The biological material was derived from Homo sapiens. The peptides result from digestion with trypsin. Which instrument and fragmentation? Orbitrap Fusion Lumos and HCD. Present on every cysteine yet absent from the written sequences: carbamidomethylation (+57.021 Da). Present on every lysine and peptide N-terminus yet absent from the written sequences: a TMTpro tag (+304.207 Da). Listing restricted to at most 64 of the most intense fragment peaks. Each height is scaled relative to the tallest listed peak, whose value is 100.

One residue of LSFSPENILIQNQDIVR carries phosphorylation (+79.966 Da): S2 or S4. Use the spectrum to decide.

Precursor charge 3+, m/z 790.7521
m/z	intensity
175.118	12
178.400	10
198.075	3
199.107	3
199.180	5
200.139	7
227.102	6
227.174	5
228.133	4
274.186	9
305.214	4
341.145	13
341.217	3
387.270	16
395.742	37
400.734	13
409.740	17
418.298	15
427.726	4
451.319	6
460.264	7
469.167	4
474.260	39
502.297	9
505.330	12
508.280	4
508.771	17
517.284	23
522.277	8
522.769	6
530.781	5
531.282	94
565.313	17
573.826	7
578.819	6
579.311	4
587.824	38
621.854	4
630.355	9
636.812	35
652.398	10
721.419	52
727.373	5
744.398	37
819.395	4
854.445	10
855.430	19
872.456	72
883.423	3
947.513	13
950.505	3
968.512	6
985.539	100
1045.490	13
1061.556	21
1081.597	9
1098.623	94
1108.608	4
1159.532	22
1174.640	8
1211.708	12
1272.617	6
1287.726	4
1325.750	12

A modification at S4 accounts for b2 at 505.330 and b3 at 652.398, whereas one at S2 does not. The modification resides on S4; written in full, LSFS(ph)PENILIQNQDIVR.

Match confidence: very strong, 99%
Fragment matches:
175.118: y1
199.107: PE-CO internal
199.180: IL-CO internal
200.139: NI-CO internal
227.102: PE internal
227.174: IL internal
228.133: NI internal
274.186: y2
305.214: whole tag
341.145: PEN internal
341.217: NIL internal
387.270: y3
418.298: b1
427.726: y7-H2O++
502.297: y4
505.330: b2
630.355: y5
652.398: b3
721.419: b4-H3PO4
727.373: y6-NH3
744.398: y6
819.395: b4
854.445: y7-H2O
855.430: y7-NH3
872.456: y7
947.513: b6-H3PO4
968.512: y8-NH3
985.539: y8
1045.490: b6
1061.556: b7-H3PO4
1081.597: y9-NH3
1098.623: y9
1159.532: b7
1174.640: b8-H3PO4
1211.708: y10
1272.617: b8
1287.726: b9-H3PO4
1325.750: y11